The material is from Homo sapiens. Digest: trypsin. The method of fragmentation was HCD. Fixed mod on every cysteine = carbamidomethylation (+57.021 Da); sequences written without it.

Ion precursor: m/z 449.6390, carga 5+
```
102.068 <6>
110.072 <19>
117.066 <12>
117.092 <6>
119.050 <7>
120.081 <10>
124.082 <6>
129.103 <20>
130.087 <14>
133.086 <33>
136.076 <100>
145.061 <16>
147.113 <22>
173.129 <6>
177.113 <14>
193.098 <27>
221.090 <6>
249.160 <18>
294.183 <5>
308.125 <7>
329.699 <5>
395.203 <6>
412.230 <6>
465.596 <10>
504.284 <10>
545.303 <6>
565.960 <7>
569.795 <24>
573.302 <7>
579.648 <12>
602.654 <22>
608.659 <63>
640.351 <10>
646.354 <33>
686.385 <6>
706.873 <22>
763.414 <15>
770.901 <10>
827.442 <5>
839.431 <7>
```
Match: SGYLSSERLIPQRVMDQHK [0.90]
Modifications: none
Elemental formula: C96H158N30O30S
Cleavages seen: 7 of 18
Source protein: Ezrin (EZR, P15311)
Taxon: Homo sapiens
Residues the ladder does not order: S1-G2, S6-I10, P11-D16, Q17-H18
Assignments: 110.072 (H immonium) | 117.066 (a2) | 129.103 (y1-H2O) | 130.087 (y1-NH3) | 136.076 (Y immonium) | 145.061 (b2) | 147.113 (y1) | 308.125 (b3) | 395.203 (y3-NH3) | 412.230 (y3) | 569.795 (y9^2+) | 579.648 (y14^3+) | 608.659 (y15^3+) | 646.354 (y16^3+)